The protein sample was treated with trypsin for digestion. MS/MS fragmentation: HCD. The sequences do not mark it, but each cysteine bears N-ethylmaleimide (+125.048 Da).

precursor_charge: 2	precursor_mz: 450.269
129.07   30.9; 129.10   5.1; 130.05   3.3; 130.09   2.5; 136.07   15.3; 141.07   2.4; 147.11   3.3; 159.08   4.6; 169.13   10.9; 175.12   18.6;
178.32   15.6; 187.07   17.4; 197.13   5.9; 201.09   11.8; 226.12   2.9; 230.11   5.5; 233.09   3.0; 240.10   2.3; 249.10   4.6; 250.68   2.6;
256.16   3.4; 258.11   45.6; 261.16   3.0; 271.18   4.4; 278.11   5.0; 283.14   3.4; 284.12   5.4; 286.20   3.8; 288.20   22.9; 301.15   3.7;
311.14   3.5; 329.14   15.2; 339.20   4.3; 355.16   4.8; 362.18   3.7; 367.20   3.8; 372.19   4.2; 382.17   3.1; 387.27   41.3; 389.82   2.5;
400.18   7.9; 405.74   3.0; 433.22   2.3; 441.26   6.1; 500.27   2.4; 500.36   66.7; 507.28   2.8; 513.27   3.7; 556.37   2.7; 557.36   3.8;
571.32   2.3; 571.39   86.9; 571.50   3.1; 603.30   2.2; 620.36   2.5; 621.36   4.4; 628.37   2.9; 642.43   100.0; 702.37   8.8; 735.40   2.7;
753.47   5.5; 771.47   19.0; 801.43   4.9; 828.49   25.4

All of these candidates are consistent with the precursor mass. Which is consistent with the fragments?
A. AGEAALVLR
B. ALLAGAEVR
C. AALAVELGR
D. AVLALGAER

(A)

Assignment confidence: firm, 99%
Interpreted peaks: 642.43 = y6, 571.39 = y5, 500.36 = y4, 258.11 = b3, 387.27 = y3, 129.07 = b2, 828.49 = y8, 288.20 = y2, 771.47 = y7, 175.12 = y1, 187.07 = int(GE), 329.14 = b4, 201.09 = int(EA), 400.18 = b5, 441.26 = precursor-H2O++, 230.11 = a3, 753.47 = y7-H2O, 159.08 = int(GE-CO), 271.18 = y2-NH3, 372.19 = a5, 286.20 = y5++, 301.15 = a4, 311.14 = b4-H2O, 256.16 = int(AAL), 382.17 = b5-H2O, 405.74 = y8-H2O++, 250.68 = y4++, 240.10 = b3-H2O